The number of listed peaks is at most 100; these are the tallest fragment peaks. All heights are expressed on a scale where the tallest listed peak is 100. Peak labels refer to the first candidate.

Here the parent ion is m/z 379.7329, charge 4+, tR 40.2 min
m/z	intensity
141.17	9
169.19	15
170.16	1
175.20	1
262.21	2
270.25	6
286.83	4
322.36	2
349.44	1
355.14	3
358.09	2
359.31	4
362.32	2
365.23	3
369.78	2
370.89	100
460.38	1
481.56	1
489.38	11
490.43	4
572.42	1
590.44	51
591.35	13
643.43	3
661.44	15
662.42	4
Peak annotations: 286.83 is b3++, 489.38 is y4, 490.43 is y4 isotope, 572.42 is b3, 643.43 is b4
Top candidate: (tmt)-QTLAASILNISR
Estimated confidence: probable
Could also be: -
Elemental formula: C63[13C]4H119N18[15N]O20
Matched intensity: 9%
Backbone bonds with an ion: 3 of 11
Protein match: Centlein (Cntln, A2AM05)
Protein's organism: Mus musculus
Termini: one end was not made by the enzyme
Residues whose order the peaks leave open: Q1-L3, A5-L8, N9-R12

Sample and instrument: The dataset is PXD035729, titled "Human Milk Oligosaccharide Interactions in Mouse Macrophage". The sample derives from Mus musculus. Sample details: strain: RAW 264.7; material: macrophage cells; extract: streptavidin enrichment of probe-crosslinked proteins. Proteins were proteolysed with trypsin. Peptides were fragmented with CID. The fragment scans are low resolution (about ±0.5 m/z).